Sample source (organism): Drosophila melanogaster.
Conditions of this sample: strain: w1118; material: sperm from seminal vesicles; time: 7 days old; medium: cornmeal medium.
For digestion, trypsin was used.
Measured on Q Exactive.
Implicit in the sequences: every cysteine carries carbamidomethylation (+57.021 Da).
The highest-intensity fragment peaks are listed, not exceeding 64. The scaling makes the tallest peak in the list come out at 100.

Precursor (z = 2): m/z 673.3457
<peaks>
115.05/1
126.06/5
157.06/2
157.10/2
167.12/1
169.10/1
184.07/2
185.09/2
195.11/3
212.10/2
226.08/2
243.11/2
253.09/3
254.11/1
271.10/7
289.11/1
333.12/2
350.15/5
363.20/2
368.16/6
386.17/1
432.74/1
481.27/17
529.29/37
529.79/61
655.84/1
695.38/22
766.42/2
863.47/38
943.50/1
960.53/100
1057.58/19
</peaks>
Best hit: GGSSPPPAPTGPAPR
Estimated probability: 90%
Modifications: none
Molecular formula: C58H92N18O19
Intensity explained: 70%
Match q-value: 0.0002
From protein: AT11348p (Q6NLJ2)
Location: 189-203
Taxon: Drosophila melanogaster
Order not fixed by the main ion series: P9-R15
Assignments:
960.53,y(10)
863.47,y(9)
529.29,y(11) 2+
695.38,y(7)
1057.58,y(11)
271.10,b(4)-H2O
368.16,b(5)-H2O
195.11,int(PP)
184.07,b(3)-H2O
363.20,int(PPPA)
766.42,y(8)
185.09,int(SP)
157.10,int(SP-CO)
289.11,b(4)
169.10,int(PA)
943.50,y(10)-NH3
167.12,int(PP-CO)
386.17,b(5)
115.05,b(2)